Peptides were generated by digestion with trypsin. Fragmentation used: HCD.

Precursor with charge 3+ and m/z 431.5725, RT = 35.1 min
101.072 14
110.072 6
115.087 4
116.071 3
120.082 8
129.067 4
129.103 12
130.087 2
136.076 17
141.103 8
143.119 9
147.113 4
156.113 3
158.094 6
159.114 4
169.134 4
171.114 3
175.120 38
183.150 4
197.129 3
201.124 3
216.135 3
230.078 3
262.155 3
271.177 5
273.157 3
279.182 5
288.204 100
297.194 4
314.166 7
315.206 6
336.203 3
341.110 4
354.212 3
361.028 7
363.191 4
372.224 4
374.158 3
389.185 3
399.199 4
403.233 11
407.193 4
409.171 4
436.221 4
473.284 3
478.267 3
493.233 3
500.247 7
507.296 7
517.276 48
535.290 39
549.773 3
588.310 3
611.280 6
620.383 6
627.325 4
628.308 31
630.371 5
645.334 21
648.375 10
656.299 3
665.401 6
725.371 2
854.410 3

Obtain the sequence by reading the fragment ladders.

The precursor ion at m/z 431.5725 carries charge 3+, so its neutral mass is 1291.696 Da.

y series, read from the C-terminus, starting from water plus a proton (19.018):
y1 175.120: +156.102 = R
y2 288.204: +113.084 = L/I
y3 403.233: +115.029 = D
y4 517.276: +114.043 = N
y5 645.334: +128.058 = Q
Subtracting the last y ion from MH+: 647.37 = an open gap

The b ladder begins at 1.007 (a proton) and is read from the N-terminus:
b2 216.135: +215.128 = a gap, perhaps K + S
b3 315.206: +99.071 = V
b4 478.267: +163.061 = Y
b5 535.290: +57.023 = G
b6 648.375: +113.085 = L/I

These singly charged ions give only part of the sequence: <gap 215.128>VYGLQNDLR. Any L could be I.

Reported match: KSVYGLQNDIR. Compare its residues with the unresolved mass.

The gap of 215.128 is KS, calculated 215.127.
Whole peptide: calculated 1291.688 Da, measured 1291.696.

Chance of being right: 0.99
Interpreted peaks:
ion	m/z
Q immonium	101.072
Y immonium	136.076
int(GL-CO)	143.119
y1-NH3	158.094
int(GL)	171.114
y1	175.120
b2	216.135
int(ND)	230.078
y2-NH3	271.177
y2	288.204
b3-H2O	297.194
y5-H2O^2	314.166
b3	315.206
y3	403.233
int(SVYG)	407.193
b4	478.267
y4-NH3	500.247
a5	507.296
y4	517.276
b5	535.290
a6	620.383
y5-H2O	627.325
y5-NH3	628.308
y5	645.334
b6	648.375